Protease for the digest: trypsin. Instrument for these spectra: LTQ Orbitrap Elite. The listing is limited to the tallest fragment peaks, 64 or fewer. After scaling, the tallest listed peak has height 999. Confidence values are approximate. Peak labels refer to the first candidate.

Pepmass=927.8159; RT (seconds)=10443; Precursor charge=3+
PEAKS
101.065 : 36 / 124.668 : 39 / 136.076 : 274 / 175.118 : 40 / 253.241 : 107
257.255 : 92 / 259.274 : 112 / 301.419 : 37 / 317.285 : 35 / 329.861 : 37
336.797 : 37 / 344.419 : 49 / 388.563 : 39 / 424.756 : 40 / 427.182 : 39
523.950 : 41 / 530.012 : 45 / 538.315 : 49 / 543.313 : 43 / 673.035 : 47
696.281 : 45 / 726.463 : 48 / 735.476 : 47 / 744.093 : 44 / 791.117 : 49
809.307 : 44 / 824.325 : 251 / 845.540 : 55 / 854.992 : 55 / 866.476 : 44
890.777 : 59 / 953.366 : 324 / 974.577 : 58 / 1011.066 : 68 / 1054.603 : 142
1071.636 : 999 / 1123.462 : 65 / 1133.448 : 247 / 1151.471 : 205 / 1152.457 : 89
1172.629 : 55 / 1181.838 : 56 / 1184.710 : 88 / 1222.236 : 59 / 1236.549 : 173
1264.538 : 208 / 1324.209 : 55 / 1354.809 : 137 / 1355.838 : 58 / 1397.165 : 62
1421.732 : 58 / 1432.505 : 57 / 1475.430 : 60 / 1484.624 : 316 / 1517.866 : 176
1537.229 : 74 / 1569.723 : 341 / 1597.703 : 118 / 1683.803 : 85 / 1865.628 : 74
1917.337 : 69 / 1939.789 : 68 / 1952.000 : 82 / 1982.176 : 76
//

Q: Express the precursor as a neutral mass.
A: First m/z − 1.00728, then × 3: 2780.426 Da.

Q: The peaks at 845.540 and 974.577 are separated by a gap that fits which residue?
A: The match is glutamate (E): gap 129.037, residue mass 129.043.

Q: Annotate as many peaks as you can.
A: 175.118 = y1 +R, 845.540 = y5, 974.577 = y6 +E, 1071.636 = y7 +P, 1184.710 = y8 +I, 1354.809 = y10 +GL, 1517.866 = y11 +Y, 1172.629 = y18²⁺, 824.325 = b6, 953.366 = b7 +E, 1151.471 = b9 +PT, 1264.538 = b10 +I, 1484.624 = b12 +YG, 1597.703 = b13 +L, 1054.603 = y7-NH3, 1133.448 = b9-H2O, 1123.462 = a9, 1236.549 = a10, 1569.723 = a13, 427.182 = internal-PEAE, 136.076 = Imm-Y

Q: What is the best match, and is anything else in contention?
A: [Acetyl]-MYTRDDEPTIYGLIPEAEIK[TMT6plex]R
Assignment confidence: 99%

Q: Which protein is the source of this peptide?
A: Enkurin (Enkurin, N0E3X2), residues 1 to 21.